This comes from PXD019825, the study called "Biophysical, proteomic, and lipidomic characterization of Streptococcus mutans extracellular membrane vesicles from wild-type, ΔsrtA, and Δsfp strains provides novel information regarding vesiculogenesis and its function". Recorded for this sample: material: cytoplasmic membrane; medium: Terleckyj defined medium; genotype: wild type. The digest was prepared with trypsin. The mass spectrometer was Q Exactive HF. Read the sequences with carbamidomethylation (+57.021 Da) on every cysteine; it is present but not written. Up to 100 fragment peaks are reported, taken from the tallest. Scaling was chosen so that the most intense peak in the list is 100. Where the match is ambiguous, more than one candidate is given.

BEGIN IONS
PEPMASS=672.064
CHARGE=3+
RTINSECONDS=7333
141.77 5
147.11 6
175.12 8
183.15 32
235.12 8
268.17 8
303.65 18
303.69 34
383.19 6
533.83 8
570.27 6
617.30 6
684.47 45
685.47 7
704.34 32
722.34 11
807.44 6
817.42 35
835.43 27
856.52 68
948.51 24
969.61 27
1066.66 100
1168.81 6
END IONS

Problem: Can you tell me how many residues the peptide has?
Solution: Peptide length = 19 residues.

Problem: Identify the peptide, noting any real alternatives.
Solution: HPDLTASLLPLGDGLLLIR
Assignment confidence: 99%

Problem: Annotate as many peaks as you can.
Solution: 175.12 -> y_1, 684.47 -> y_6, 856.52 -> y_8, 969.61 -> y_9, 1066.66 -> y_10, 533.83 -> y_10²⁺, 235.12 -> b_2, 722.34 -> b_7, 835.43 -> b_8, 948.51 -> b_9, 807.44 -> b_16²⁺, 617.30 -> b_6-H2O, 704.34 -> b_7-H2O, 817.42 -> b_8-H2O, 268.17 -> int. PLG, 383.19 -> int. PLGD

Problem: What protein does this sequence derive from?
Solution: tRNA 5-hydroxyuridine methyltransferase (trmR, A0AAX1K693), residues 207 to 225.